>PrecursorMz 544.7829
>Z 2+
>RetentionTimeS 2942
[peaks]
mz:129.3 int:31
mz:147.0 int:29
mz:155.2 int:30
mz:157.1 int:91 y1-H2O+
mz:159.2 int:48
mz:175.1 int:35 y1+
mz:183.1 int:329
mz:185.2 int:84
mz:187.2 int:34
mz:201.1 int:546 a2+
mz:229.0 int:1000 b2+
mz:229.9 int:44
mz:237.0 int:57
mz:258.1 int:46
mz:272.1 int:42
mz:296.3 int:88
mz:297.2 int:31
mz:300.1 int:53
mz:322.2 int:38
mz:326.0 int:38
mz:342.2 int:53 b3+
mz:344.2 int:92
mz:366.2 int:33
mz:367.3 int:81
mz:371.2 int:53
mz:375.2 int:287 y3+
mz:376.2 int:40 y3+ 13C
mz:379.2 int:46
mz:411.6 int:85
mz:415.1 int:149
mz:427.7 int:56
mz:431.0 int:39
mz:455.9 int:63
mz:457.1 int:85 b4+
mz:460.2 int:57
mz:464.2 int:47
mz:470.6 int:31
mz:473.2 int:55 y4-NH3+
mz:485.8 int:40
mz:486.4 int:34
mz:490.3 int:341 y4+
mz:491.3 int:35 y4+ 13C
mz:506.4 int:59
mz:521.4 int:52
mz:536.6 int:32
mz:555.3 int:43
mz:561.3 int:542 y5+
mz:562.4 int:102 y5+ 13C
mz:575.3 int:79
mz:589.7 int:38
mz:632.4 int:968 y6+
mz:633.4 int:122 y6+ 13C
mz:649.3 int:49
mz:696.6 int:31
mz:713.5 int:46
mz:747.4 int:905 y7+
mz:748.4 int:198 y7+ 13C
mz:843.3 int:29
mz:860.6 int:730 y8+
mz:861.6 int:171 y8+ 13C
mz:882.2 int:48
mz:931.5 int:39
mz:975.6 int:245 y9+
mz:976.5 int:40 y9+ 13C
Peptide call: LDLDAADTVR 99%
Cleavages seen: 8 of 9
Protein match: DNA-directed RNA polymerase subunit beta (rpoB, A9W8N8)
Position in protein: 417-426
Residues whose order the peaks leave open: T8-V9

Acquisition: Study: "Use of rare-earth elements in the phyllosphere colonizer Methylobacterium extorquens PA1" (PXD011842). Sampled organism(s): Methylorubrum extorquens PA1. Enzyme: trypsin. Spectra were acquired by HCD fragmentation; the instrument was Orbitrap Fusion. Fragment tolerance: 0.5 m/z.